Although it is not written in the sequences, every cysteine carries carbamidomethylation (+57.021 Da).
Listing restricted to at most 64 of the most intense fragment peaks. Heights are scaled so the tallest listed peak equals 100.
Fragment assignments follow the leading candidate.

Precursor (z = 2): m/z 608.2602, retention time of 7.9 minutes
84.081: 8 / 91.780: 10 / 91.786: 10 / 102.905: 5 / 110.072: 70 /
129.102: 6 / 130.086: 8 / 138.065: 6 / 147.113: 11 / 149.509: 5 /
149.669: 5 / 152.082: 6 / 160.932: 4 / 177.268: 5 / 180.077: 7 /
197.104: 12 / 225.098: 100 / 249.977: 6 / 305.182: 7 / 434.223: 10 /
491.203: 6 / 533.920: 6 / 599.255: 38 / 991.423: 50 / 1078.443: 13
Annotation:
mz,ion
84.081,Imm-K-NH3
110.072,Imm-H
129.102,y1-H2O
130.086,y1-NH3
147.113,y1
197.104,a2
225.098,b2
305.182,y3
434.223,y4
599.255,precursor-H2O 2+
991.423,y9
Proposed peptides:
1) HSPTEDDESAK [99%]
Mods: none
Mass error: +0.6 ppm
Matched intensity: 78%
From protein: Microtubule-associated protein 1B (Map1b, P14873)
Protein positions: 966-976
Species: Mus musculus

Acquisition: The biological source of the sample is Mus musculus. For digestion, trypsin was used. Note that the data were acquired on Q Exactive with HCD fragmentation.